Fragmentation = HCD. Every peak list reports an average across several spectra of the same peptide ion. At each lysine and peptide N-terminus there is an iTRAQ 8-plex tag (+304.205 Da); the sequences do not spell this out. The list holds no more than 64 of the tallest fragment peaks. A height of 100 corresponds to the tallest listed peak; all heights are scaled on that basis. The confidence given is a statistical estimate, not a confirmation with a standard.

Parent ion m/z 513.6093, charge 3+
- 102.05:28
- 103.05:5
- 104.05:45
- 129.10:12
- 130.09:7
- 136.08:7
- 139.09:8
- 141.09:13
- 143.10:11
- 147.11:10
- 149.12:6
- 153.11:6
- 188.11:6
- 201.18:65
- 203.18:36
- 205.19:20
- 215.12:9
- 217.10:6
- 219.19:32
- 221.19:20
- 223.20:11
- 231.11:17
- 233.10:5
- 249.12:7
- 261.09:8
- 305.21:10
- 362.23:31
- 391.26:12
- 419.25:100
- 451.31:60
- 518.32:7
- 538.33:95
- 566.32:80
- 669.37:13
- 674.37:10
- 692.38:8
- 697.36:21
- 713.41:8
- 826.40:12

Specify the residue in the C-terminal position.
The residue is lysine (K).

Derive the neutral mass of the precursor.
1537.806 Da. Working: subtract the proton mass 1.00728 from the m/z, then multiply by 3.

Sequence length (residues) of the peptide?
Peptide length = 8 residues.

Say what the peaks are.
451.31 (y1) | 713.41 (y3) | 362.23 (b1) | 419.25 (b2) | 566.32 (b3) | 697.36 (b4) | 826.40 (b5) | 391.26 (a2) | 538.33 (a3) | 669.37 (a4) | 233.10 (internal-ME-CO) | 261.09 (internal-ME) | 102.05 (immonium E) | 104.05 (immonium M) | 305.21 (intact tag)

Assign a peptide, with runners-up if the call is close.
GGFMEFDK (prob. 99%)

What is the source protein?
Large ribosomal subunit protein uL1c (RPL1, Q9LY66), residues 214 to 221.

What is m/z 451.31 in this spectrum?
mz=451.31; ion=y1; description=the last residue (K), charge 1+